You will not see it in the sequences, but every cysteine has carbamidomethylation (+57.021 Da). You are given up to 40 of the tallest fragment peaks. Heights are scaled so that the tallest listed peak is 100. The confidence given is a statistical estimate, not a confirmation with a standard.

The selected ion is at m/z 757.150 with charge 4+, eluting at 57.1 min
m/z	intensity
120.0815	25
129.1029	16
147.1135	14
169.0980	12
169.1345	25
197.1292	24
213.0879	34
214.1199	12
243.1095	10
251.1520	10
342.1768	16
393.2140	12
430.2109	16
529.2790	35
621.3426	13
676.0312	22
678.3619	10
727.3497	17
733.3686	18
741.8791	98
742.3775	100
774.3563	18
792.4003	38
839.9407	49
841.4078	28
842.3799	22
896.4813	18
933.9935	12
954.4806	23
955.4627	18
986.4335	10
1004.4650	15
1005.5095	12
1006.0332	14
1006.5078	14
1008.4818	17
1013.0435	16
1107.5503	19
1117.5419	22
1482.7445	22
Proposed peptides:
1. HIAQLAGN(+0.98)SDLILPVPAFNVINGGSHAGNK (tentative)
2. HIAQ(+0.98)LAGNSDLILPVPAFNVINGGSHAGNK (doubtful)
These differ only in where the modification sits.
Protein: Gamma-enolase (ENO2, P09104) | Protein positions: 133-162 | Observed mass: 3024.571 Da
Peak assignments, taking the likeliest candidate:
  120.0815 Imm-F
  129.1029 y1-H2O
  147.1135 y1
  243.1095 internal-AGN
  251.1520 b2
  342.1768 internal-INGG
  430.2109 internal-PAFN
  529.2790 internal-PAFNV
  727.3497 y8
  733.3686 y15-NH3^2
  741.8791 y15^2
  742.3775 y15^2 M+1
  839.9407 y17^2
  896.4813 y18^2
  954.4806 y10
  1008.4818 b10
  1482.7445 y15

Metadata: Source organism: Homo sapiens. The proteins were cleaved with trypsin. Spectra were acquired by HCD fragmentation.